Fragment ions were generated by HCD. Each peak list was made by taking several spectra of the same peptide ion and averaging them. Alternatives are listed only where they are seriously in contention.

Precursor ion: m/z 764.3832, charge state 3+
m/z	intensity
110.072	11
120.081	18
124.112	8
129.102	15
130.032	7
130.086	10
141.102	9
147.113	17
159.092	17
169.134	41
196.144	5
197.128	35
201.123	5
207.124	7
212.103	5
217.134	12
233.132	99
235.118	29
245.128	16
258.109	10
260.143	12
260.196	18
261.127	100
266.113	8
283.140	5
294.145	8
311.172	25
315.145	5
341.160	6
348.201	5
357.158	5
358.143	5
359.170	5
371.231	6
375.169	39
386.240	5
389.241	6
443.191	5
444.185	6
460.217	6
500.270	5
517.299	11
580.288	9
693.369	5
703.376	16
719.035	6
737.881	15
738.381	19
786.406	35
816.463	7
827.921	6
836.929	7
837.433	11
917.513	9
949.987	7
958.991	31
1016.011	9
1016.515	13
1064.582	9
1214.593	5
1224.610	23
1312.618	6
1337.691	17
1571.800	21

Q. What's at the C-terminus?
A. K (lysine).

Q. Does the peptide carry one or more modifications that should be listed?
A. Yes. Modification list: oxidation on M1 and carbamidomethylation on C10.

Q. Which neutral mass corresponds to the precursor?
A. Using (m/z − 1.00728) × 3, the mass is 2290.128 Da.

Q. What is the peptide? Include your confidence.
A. M[Oxidation]LNPFTPHIC[Carbamidomethyl]FTLWQELK
Confidence in the match: near certain

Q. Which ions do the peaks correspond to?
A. 147.113 y1, 260.196 y2, 389.241 y3, 517.299 y4, 703.376 y5, 816.463 y6, 917.513 y7, 1064.582 y8, 1224.610 y9, 1337.691 y10, 737.881 y11++, 1571.800 y12, 786.406 y12++, 836.929 y13++, 958.991 y15++, 1016.011 y16++, 261.127 b2, 375.169 b3, 129.102 y1-H2O, 130.086 y1-NH3, 371.231 y3-H2O, 500.270 y4-NH3, 827.921 y13-H2O++, 949.987 y15-H2O++, 197.128 b2-CH4SO, 311.172 b3-CH4SO, 357.158 b3-H2O, 358.143 b3-NH3, 233.132 a2, 207.124 int(PH-CO), 212.103 int(NP), 217.134 int(PF-CO), 235.118 int(PH), 245.128 int(PF), 258.109 int(QE), 315.145 int(WQ), 348.201 int(PHI), 359.170 int(NPF), 444.185 int(WQE), 460.217 int(NPFT), 580.288 int(PFTPH), 693.369 int(PFTPHI), 110.072 imm H, 120.081 imm F, 159.092 imm W, 738.381 y11++ isotope, 837.433 y13++ isotope, 1016.515 y16++ isotope

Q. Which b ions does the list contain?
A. b2 and b3.